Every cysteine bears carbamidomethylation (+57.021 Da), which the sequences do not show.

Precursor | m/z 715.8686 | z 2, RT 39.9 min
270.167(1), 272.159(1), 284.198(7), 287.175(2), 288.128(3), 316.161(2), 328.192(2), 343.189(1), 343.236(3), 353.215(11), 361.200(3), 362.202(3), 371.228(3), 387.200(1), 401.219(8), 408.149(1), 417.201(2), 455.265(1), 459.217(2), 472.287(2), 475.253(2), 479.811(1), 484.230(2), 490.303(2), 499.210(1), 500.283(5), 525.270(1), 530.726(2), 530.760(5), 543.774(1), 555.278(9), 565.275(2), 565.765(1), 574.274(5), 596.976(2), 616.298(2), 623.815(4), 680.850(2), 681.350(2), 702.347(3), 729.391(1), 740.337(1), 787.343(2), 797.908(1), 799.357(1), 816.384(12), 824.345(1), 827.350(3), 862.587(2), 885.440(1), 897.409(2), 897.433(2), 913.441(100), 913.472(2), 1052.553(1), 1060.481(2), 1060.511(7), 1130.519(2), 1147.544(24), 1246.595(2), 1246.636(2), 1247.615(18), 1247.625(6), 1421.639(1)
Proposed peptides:
#1 AIVSFPNFGHWR | secure
Formula: C69H95N19O15
Monoisotopic mass: 1429.7255 Da
Intensity explained: 68%
Bond coverage: 8 of 11
Protein match: Methyltransferase (CCNA_00558, A0A0H3C502)
Residues: 110-121
Organism: Caulobacter vibrioides
Neutral mass: 1429.723 Da
Labelled peaks: 284.198 b3, 343.189 y2-H2O, 343.236 a4, 353.215 b4-H2O, 361.200 y2, 371.228 b4, 500.283 b5-H2O, 530.760 y8²⁺, 555.278 y4, 565.275 y9-H2O²⁺, 565.765 y9-NH3²⁺, 574.274 y9²⁺, 623.815 y10²⁺, 702.347 y5, 729.391 b7, 799.357 y6-NH3, 816.384 y6, 913.441 y7, 1060.511 y8, 1130.519 y9-NH3, 1147.544 y9, 1246.595 y10

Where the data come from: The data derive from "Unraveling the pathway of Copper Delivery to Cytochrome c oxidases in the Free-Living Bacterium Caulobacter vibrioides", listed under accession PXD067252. The sample was prepared from Caulobacter vibrioides NA1000. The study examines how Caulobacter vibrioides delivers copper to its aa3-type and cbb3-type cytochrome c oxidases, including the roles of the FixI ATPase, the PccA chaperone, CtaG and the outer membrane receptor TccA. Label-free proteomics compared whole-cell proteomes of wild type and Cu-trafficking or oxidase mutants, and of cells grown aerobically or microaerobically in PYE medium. Experimental condition: strain: NA1000; material: whole cells. The proteins were cleaved with trypsin. The instrument in this experiment was timsTOF Pro.